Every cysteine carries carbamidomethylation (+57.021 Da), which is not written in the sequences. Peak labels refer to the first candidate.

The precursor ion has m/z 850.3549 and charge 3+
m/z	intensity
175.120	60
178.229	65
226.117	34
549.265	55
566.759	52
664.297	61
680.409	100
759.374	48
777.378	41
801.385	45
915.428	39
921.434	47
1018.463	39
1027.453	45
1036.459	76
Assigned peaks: y1 = 175.120; y5 = 549.265; y6 = 664.297; y7 = 777.378; y9 = 921.434; y10 = 1036.459; b9 = 1018.463; y7-18 = 759.374
Hits: {"TCEGRLSVDS[Phospho]QEADSGLDSGTER": "low", "T[Phospho]CEGRLSVDSQEADSGLDSGTER": "very low"}
Localization is not certain.
Protein's organism: Mus musculus
Measured neutral mass: 2548.043 Da

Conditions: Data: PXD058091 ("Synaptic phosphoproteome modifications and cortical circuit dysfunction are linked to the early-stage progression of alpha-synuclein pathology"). Taxonomy: Mus musculus. Sample details: strain: C57; material: sensorimotor cortex homogenate; treatment: alpha-synuclein preformed fibrils; time: 3 months post-injection; extract: phosphopeptide enrichment (PolyMAC). Peptides were generated by digestion with trypsin. Fragmentation: HCD; instrument: Orbitrap Fusion Lumos.